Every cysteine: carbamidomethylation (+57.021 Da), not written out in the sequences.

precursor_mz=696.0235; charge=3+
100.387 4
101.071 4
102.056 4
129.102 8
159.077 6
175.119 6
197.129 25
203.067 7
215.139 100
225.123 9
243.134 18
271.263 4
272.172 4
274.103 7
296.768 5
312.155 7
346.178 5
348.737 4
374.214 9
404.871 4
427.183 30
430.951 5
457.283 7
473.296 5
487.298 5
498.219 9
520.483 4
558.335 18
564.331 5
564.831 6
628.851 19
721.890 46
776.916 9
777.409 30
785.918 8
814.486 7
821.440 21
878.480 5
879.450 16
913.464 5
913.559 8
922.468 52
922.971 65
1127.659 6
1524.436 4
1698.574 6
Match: EISDAQWEDVVQKALQAR
Chance of being right: 99%
Next best: none close
Modified residues: none
Elemental formula: C90H144N26O31
Precursor error: -0.2 ppm
Protein match: Male-enhanced antigen 1 (MEA1, Q16626)
Protein positions: 161-178
Protein's organism: Homo sapiens
Matched peaks: [(175.119, "y1 +R"), (374.214, "y3 +QA"), (487.298, "y4 +L"), (558.335, "y5 +A"), (814.486, "y7 +QK"), (913.559, "y8 +V"), (457.283, "y8^2"), (1127.659, "y10 +DV"), (564.331, "y10^2"), (628.851, "y11^2 +E"), (721.890, "y12^2 +W"), (785.918, "y13^2 +Q"), (821.440, "y14^2 +A"), (922.468, "y16^2 +SD"), (243.134, "b2 +EI"), (776.916, "y13-18^2"), (777.409, "y13-17^2"), (913.464, "y16-18^2"), (225.123, "b2-18"), (312.155, "b3-18"), (427.183, "b4-18"), (498.219, "b5-18"), (102.056, "a1"), (215.139, "a2"), (203.067, "int SD"), (274.103, "int SDA"), (101.071, "imm. Q"), (564.831, "y10^2 iso1"), (922.971, "y16^2 iso1")]

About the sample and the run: Derived from Homo sapiens. Sample conditions: strain: K562; material: cytoplasmic fraction; extract: total protein; method: nanoLC-MS/MS Q Exactive Plus, data-dependent. enzyme=trypsin. Tandem mass spectra were obtained by HCD.